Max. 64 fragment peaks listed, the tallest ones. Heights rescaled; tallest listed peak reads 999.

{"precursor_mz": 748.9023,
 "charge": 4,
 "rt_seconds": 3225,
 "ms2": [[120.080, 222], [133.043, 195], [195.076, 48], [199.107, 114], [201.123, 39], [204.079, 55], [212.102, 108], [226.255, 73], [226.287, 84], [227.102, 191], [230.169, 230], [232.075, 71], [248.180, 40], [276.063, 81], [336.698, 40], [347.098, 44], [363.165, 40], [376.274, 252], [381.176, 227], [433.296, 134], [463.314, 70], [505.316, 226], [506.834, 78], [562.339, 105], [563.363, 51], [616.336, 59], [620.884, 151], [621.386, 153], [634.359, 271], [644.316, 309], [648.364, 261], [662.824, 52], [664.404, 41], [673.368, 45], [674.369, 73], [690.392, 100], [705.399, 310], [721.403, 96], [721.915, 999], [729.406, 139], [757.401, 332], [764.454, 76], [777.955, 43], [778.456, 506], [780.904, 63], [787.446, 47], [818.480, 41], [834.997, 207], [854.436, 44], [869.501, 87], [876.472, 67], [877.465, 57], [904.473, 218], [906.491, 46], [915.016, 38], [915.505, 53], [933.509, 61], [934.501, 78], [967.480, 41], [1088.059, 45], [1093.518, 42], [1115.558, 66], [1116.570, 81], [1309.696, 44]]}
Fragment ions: 376.274 is y1 +K[+229.1629], 505.316 is y2 +E, 634.359 is y3 +E, 705.399 is y4 +A, 818.480 is y5 +L, 933.509 is y6 +D, 463.314 is b4(2+), 506.834 is b5(2+) +S, 620.884 is b7(2+) +ID, 664.404 is b8(2+) +S, 721.915 is b9(2+) +D, 778.456 is b10(2+) +L, 834.997 is b11(2+) +L, 915.016 is b12(2+) +C[+57.0215], 1088.059 is b15(2+) +AC[+57.0215]D, 915.505 is y6-H2O, 906.491 is b12-NH3(2+), 201.123 is internal-IS, 204.079 is internal-C[+57.0215]A-CO, 232.075 is internal-C[+57.0215]A, 276.063 is internal-C[+57.0215]D, 347.098 is internal-AC[+57.0215]D, 133.043 is imm(C(cam)), 230.169 is cleaved tag, 621.386 is b7(2+) iso1
Ranked matches: {"[+229.1629]-QK[+229.1629]PISIDSDLLC[+57.0215]AC[+57.0215]DLAEEK[+229.1629]": "99%"}
Chemical formula: C120[13C]12H221N28[15N]3O42S2
Monoisotopic mass: 2991.5865 Da
Source protein: Target of rapamycin complex 2 subunit MAPKAP1 (MAPKAP1, Q9BPZ7)
Protein positions: 427-446
Organism: Homo sapiens
Order not shown by the fragments: Q1-I4, I6-D7, A13-C14

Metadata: The sample comes from Homo sapiens. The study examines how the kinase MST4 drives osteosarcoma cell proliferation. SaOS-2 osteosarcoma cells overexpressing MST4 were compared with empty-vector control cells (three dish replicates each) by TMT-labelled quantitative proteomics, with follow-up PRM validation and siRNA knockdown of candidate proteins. Experimental condition: strain: SaOS-2; material: osteosarcoma cells; tmt mix: MST4 overexpression and empty vector control, three replicates each. Digestion: trypsin. Instrument: Orbitrap Fusion (fragmentation by HCD).